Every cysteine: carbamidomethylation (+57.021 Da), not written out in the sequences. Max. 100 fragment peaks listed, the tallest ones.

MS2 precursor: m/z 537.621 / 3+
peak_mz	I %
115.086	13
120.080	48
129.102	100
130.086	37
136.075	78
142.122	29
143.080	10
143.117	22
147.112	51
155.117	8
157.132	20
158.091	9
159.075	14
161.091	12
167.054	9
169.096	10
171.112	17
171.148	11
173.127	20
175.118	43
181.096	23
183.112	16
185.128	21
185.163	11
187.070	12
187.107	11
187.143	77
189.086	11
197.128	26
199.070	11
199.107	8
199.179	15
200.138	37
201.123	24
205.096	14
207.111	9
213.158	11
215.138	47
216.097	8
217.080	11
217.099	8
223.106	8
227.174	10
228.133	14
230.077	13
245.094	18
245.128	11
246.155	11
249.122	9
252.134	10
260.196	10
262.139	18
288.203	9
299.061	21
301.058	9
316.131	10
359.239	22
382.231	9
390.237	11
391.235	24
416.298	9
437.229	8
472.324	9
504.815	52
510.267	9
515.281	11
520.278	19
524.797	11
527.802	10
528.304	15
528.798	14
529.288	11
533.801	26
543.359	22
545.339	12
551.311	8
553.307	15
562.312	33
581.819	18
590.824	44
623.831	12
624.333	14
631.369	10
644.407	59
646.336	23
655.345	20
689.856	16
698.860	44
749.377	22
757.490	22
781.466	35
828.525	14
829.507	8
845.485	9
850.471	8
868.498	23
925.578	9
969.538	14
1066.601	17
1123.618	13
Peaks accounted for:
158.09  y1-NH3
175.12  y1
187.14  a2
197.13  b2-H2O
215.14  b2
246.16  y2
359.24  y3
382.23  y7-H2O++
391.24  y7++
437.23  y13+++
472.32  y4
524.80  y10-H2O++
533.80  y10++
543.36  y5
553.31  y11-H2O++
562.31  y11++
581.82  y12-H2O++
590.82  y12++
644.41  y6
646.34  y13-H2O++
655.35  y13++
689.86  y14-H2O++
698.86  y14++
749.38  y15++
781.47  y7
868.50  y8
969.54  y9
1066.60  y10
1123.62  y11
Match: ITSEGGPTSHTAILAR
Confidence: confident, 99%
Mods: none
Molecular formula: C68H115N21O24
Monoisotopic mass: 1609.8424 Da
Matched intensity: 38%
Neutral mass: 1609.841 Da
Specificity: one end was not made by the enzyme

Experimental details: Sample conditions: organism: Homo sapiens; material: dental calculus (archaeological). The proteins underwent trypsin digestion. The measurements used Q Exactive Plus as the mass spectrometer and HCD for fragmentation.